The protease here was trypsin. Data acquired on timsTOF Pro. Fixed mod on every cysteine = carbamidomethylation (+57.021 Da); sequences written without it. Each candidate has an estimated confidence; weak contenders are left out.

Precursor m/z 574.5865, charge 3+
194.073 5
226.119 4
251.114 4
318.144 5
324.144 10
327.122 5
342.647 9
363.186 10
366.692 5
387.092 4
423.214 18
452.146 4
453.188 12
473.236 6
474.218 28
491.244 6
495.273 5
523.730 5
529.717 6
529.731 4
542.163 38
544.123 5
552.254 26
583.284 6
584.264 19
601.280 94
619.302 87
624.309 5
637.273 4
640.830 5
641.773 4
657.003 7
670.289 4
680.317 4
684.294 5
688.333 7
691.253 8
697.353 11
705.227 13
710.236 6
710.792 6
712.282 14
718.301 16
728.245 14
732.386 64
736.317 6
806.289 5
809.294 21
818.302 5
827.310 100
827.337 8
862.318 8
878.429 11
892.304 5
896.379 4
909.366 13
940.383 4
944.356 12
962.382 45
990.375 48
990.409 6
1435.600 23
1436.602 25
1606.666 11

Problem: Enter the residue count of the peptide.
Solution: The peptide has 13 residues.

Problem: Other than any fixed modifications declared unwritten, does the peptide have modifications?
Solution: No reportable modification.

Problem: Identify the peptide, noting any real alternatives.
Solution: VWHECDYLQQTDK
Confidence: 0.99
Alternative assignments: none close

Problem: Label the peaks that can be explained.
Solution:
  363.186 y3
  491.244 y4
  619.302 y5
  732.386 y6
  366.692 y6++
  1436.602 y11
  423.214 b3
  552.254 b4
  712.282 b5
  827.310 b6
  990.375 b7
  473.236 y4-H2O
  474.218 y4-NH3
  878.429 y7-NH3
  809.294 b6-H2O
  962.382 a7
  324.144 internal-WH
  453.188 internal-WHE
  542.163 internal-HECD

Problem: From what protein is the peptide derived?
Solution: Cystatin kininogen-type domain-containing protein (A0A8C2C045, Cyprinus carpio), residues 94 to 106 (other genes whose proteins hold it: 6).